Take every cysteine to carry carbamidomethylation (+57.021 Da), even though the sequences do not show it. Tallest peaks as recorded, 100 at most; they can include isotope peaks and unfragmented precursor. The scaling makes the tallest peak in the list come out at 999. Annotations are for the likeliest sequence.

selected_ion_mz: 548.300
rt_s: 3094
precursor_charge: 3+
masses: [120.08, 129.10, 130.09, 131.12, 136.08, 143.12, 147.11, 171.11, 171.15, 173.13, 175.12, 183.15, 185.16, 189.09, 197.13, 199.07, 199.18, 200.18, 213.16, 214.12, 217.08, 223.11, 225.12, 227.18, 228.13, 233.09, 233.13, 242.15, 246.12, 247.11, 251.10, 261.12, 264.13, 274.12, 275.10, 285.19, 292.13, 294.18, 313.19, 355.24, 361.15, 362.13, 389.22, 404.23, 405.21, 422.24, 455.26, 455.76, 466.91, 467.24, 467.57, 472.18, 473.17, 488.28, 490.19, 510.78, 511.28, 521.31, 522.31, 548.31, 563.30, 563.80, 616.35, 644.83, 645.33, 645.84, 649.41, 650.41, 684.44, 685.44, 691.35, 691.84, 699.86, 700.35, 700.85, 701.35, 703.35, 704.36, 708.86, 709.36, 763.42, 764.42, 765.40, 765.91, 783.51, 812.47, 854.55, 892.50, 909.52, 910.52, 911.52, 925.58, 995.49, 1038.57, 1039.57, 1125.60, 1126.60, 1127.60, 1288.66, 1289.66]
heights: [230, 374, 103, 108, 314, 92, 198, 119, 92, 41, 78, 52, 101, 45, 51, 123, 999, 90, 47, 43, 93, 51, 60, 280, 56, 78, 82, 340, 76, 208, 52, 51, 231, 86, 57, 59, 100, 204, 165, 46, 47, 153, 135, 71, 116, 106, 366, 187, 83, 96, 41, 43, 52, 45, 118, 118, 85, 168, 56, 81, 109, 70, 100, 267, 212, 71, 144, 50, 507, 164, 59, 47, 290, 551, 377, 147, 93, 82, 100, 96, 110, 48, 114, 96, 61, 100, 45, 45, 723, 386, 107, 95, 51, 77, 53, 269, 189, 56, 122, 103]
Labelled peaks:
m/z 120.08: immonium F
m/z 129.10: y1-H2O
m/z 130.09: y1-NH3
m/z 136.08: immonium Y
m/z 147.11: y1
m/z 189.09: internal SE-CO
m/z 199.07: internal SE-H2O
m/z 199.18: a2
m/z 200.18: a2 13C
m/z 217.08: internal SE
m/z 223.11: internal YS-CO
m/z 227.18: b2
m/z 228.13: internal VQ
m/z 233.09: internal YS-H2O
m/z 233.13: internal PY-CO
m/z 242.15: internal LQ
m/z 251.10: internal YS
m/z 261.12: internal PY
m/z 264.13: internal QY-CO
m/z 292.13: internal QY
m/z 294.18: y2
m/z 355.24: b3
m/z 389.22: internal PYK
m/z 404.23: y3-H2O
m/z 405.21: y3-NH3
m/z 422.24: y3
m/z 455.26: y7++
m/z 455.76: y7++ 13C
m/z 488.28: internal PYKV
m/z 510.78: y8-H2O++
m/z 511.28: y8-H2O++ 13C
m/z 521.31: y4
m/z 522.31: y4 13C
m/z 563.30: y9++
m/z 563.80: y9++ 13C
m/z 616.35: internal PYKVQ
m/z 644.83: y10++
m/z 645.33: y10++ 13C
m/z 645.84: y10++ 13C2
m/z 649.41: y5
m/z 650.41: y5 13C
m/z 699.86: y11-H2O++
m/z 700.35: y11-NH3++
m/z 700.85: y11-NH3++ 13C
m/z 701.35: y11-NH3++ 13C2
m/z 708.86: y11++
m/z 709.36: y11++ 13C
m/z 763.42: internal PYKVQF
m/z 764.42: internal PYKVQF 13C
m/z 765.40: y12++
m/z 765.91: y12++ 13C
m/z 812.47: y6
m/z 909.52: y7
m/z 910.52: y7 13C
m/z 911.52: y7 13C2
m/z 1038.57: y8
m/z 1039.57: y8 13C
m/z 1125.60: y9
m/z 1126.60: y9 13C
m/z 1127.60: y9 13C2
m/z 1288.66: y10
m/z 1289.66: y10 13C
Likeliest peptide: ILQYSEPYKVQFK
Match probability: 99%
PTMs: none | Calculated mass: 1641.8766 Da | Source protein: Protein AHNAK2 (AHNAK2, Q8IVF2) | Taxon: Homo sapiens | Precursor neutral mass: 1641.878 Da | Residues whose order the peaks leave open: none

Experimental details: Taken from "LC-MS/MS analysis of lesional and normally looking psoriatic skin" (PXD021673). Sample source (organism): Homo sapiens. Cleavage enzyme: trypsin. The fragmentation method was HCD, and the measurements were made on Q Exactive.